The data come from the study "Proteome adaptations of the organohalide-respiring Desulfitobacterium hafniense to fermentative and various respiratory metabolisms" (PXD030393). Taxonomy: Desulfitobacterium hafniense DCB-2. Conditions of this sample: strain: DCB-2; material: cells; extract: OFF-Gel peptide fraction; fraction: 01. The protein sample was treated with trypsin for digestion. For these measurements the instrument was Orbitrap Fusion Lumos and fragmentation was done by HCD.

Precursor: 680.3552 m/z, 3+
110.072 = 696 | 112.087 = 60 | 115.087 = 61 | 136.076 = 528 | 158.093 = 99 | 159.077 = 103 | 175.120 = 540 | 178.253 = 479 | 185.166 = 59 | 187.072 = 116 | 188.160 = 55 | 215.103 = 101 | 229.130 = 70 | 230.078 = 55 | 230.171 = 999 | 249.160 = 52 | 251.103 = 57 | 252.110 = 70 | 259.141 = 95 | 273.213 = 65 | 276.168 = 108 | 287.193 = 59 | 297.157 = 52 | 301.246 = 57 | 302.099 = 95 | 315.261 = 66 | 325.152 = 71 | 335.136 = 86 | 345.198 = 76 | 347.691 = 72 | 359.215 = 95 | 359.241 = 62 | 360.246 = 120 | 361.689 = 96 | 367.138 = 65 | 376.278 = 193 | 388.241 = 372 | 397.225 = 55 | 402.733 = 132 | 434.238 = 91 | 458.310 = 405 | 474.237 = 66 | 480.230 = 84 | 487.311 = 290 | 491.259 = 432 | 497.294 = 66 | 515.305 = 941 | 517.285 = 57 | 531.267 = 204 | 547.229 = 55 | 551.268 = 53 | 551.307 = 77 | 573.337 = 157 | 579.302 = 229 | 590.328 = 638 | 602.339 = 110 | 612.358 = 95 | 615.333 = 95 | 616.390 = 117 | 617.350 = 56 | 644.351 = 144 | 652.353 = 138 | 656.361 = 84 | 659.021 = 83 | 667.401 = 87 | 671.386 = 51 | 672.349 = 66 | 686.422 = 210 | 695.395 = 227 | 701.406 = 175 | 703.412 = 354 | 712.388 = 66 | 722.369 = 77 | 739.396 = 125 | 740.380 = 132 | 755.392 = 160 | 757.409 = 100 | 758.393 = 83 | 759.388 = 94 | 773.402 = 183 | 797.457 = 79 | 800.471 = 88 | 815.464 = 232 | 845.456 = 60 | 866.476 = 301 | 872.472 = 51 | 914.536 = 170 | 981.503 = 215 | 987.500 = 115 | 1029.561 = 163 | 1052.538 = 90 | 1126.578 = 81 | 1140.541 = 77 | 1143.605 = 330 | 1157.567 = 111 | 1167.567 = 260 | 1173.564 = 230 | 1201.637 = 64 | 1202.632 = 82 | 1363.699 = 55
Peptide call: (+229.16)-GK(+100.02)PM(+15.99)HNDVELDVLAR (0.85)
Mods: a TMT 6/10/11-plex tag on the N-terminus, succinylation on K2 and oxidation on M4; Formula: C84[13C]4H144N23[15N]O29S; Theoretical neutral mass: 2038.0356 Da; Backbone bonds with an ion: 13 of 14; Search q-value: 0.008; Protein match: ATP-dependent zinc metalloprotease FtsH (ftsH, B8FZD0); Residues: 342-356; Species: Desulfitobacterium hafniense
Fragment assignments:
mz,ion
175.120,y1
359.241,y3
458.310,y4
573.337,y5
686.422,y6
815.464,y7
914.536,y8
1029.561,y9
1143.605,y10
287.193,b1
515.305,b2
612.358,b3
759.388,b4
158.093,y1-NH3
229.130,y2-NH3
797.457,y7-H2O
1126.578,y10-NH3
1363.699,y12-CH4SO
497.294,b2-H2O
695.395,b4-CH4SO
487.311,a2
659.021,prec-CH4SO^3
367.138,HND internal
110.072,imm(H)
112.087,imm(R-NH3)
230.171,tag ion